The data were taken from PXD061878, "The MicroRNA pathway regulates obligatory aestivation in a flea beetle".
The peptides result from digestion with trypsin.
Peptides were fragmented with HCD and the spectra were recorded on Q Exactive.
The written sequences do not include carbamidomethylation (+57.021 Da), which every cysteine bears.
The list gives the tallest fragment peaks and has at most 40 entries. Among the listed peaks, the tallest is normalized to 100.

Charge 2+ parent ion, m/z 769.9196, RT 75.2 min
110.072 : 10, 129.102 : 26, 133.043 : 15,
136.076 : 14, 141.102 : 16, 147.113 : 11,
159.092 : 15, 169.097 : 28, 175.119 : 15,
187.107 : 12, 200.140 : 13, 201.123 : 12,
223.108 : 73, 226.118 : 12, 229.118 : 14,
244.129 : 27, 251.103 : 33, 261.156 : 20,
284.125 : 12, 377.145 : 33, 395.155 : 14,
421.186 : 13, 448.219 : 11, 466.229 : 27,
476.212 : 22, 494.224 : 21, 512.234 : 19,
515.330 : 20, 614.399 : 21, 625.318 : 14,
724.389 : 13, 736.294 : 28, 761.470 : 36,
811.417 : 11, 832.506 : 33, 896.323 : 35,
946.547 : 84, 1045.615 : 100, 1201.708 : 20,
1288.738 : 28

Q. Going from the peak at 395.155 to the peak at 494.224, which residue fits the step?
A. The peaks are 99.069 apart, matching valine (V) with residue mass 99.068.

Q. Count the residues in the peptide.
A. The peptide is 14 residues long.

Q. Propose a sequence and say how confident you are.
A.
- SYSGVVNAFVNILR [99%]

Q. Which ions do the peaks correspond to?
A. y1+ +R 175.119; y4+ +NIL 515.330; y5+ +V 614.399; y6+ +F 761.470; y7+ +A 832.506; y8+ +N 946.547; y9+ +V 1045.615; y11+ +GV 1201.708; y12+ +S 1288.738; b2+ +SY 251.103; b4+ +SG 395.155; b5+ +V 494.224; b4-H2O+ 377.145; b5-H2O+ 476.212; a2+ 223.108; a5+ 466.229; SGV-H2O internal 226.118; SGV internal 244.129; Imm-Y 136.076

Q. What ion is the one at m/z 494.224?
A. Identity of m/z 494.224: b5+ - the first 5 residues (SYSGV), charge 1+.